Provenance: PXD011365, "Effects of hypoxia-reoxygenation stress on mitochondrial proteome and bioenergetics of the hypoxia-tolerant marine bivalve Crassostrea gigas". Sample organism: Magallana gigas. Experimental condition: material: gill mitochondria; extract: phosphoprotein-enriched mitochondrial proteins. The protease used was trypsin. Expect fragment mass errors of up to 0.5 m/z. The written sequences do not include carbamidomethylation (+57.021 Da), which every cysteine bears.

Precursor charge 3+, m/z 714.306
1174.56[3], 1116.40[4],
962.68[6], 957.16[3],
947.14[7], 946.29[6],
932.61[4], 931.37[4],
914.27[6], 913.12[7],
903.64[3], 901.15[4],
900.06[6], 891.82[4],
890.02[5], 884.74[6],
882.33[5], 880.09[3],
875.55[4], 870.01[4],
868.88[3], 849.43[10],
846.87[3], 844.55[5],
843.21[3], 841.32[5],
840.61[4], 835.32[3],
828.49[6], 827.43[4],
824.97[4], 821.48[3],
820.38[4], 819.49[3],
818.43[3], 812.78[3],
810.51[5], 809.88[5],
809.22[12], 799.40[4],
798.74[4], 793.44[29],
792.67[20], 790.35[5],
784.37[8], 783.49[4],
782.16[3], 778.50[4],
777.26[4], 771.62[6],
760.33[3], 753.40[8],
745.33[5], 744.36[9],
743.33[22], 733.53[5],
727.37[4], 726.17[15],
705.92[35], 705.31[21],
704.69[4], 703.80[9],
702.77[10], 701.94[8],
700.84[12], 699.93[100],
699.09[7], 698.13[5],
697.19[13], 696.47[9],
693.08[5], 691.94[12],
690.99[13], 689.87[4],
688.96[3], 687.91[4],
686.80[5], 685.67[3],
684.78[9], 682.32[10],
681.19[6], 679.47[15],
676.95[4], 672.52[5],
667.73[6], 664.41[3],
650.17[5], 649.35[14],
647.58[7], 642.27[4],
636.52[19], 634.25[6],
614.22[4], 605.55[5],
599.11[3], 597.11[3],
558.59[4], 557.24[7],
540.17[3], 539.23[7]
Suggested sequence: DNLTLWTSDM[+15.9949]QGEDSEQR
Assignment confidence: very likely, 90%
Mods: oxidation on M10 | Formula: C86H133N25O37S | Calculated mass: 2139.9015 Da | Intensity explained: 26% | Cleavages seen: 6 of 17 | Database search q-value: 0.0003 | Measured neutral mass: 2139.896 Da
Ion assignments:
  634.25 y5
  820.38 y7
  649.35 y11^2+
  699.93 y12^2+
  792.67 y13^2+
  849.43 y14^2+
  557.24 b5
  743.33 b6
  690.99 y12-H2O^2+
  744.36 b6 13C